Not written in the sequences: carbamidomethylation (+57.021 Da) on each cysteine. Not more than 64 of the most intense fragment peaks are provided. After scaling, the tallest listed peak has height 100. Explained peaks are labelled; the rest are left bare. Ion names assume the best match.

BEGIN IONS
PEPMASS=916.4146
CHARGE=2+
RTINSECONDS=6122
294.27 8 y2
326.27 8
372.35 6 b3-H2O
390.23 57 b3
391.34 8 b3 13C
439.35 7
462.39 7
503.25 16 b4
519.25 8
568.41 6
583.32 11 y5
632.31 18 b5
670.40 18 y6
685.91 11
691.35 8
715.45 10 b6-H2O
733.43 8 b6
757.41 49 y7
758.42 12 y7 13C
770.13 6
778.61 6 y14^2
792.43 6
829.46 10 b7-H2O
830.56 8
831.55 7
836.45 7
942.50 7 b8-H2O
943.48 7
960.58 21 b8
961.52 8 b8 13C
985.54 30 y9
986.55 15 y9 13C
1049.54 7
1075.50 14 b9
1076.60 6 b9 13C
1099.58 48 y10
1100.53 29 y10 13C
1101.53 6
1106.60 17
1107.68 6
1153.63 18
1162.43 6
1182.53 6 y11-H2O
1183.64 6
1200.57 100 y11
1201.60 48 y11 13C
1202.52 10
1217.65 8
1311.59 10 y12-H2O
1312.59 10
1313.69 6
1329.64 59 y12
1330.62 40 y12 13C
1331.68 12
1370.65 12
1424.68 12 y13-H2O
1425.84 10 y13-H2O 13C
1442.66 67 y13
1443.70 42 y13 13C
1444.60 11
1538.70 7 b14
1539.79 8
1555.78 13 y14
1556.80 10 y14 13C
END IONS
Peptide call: M[Oxidation]EILETNIDSSSSDFK - 99%
Elemental formula: C76H122N18O32S | Monoisotopic mass: 1830.8193 Da | Matched intensity: 78% | Bonds covered: 11 of 15 | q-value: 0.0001 | Organism: Bdellovibrio bacteriovorus | Residues the ladder does not order: M1-E2, S12-D14, F15-K16

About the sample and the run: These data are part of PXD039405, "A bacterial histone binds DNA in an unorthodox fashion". Conditions of this sample: organism: Bdellovibrio bacteriovorus; material: cells; extract: sucrose gradient top fraction (soluble cytosolic proteins); method: LTQ Orbitrap Velos, CID, 120 min stepped gradient. The peptides result from digestion with trypsin. Method used for fragmentation: CID. Fragments were measured at unit resolution, so match them within 0.5 m/z.